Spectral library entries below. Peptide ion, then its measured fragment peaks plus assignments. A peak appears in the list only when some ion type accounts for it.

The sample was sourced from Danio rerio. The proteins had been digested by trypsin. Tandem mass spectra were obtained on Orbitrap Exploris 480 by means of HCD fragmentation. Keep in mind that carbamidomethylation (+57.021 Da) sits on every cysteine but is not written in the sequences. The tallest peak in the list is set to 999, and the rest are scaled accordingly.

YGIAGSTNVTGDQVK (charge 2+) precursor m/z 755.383
129.1023|88 "y1-H2O";
136.0757|268 "Imm-Y";
143.1181|60 "int(GI-CO)";
147.1135|96 "y1";
157.1348|56 "int(IA-CO)";
171.1136|72 "int(GI)";
185.1297|66 "int(IA)";
193.0984|69 "a2";
216.0971|59 "int(TN)";
221.0919|380 "b2";
242.1509|103 "int(GIA)";
334.1768|343 "b3";
357.2169|70 "y3-NH3";
374.2405|95 "y3";
489.2679|51 "y4";
546.2872|227 "y5";
647.3364|582 "y6";
746.3998|236 "y7";
746.8704|54 "precursor-NH3^2";
860.4444|252 "y8";
961.4988|331 "y9";
1048.5262|279 "y10";
1087.5468|82 "y11-H2O";
1088.5239|51 "y11-NH3";
1105.5494|999 "y11";
1158.5793|54 "y12-H2O";
1176.5857|757 "y12";
1346.7064|59 "y14"
Confidence: firm, 99%